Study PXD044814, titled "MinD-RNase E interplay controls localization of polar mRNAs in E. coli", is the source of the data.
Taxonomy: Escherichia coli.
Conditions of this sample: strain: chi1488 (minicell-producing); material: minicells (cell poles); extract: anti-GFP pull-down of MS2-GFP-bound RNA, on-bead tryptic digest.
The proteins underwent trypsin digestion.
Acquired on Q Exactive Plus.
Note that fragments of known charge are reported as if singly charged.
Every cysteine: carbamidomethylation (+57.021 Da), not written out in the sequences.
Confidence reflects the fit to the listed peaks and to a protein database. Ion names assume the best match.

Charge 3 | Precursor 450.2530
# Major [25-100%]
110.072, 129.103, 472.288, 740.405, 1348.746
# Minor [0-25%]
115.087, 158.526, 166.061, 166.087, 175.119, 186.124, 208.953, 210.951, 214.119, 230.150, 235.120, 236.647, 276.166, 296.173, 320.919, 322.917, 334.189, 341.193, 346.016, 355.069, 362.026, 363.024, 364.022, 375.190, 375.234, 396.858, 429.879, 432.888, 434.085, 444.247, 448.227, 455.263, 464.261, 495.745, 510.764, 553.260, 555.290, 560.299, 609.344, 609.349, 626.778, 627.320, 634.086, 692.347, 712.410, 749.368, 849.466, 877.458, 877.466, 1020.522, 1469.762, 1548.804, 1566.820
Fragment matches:
  175.12 y1
  276.17 y2
  375.23 y3
  472.29 y4
  236.65 y4++
  609.35 y5
  627.32 b6
  740.41 b7
  877.47 b8
  455.26 y4-NH3
  296.17 y5-H2O++
  712.41 a7
  849.47 a8
  444.25 precursor-H2O+++
  1348.75 precursor
  235.12 int(HP)
  334.19 int(HPV)
  110.07 imm H
Sequence: RIENGGLHPVTR (99%)
Molecular formula: C57H97N21O17
Error: +0.0 ppm
Matched intensity: 65%
Bonds covered: 6 of 11
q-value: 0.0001
Organism: Escherichia coli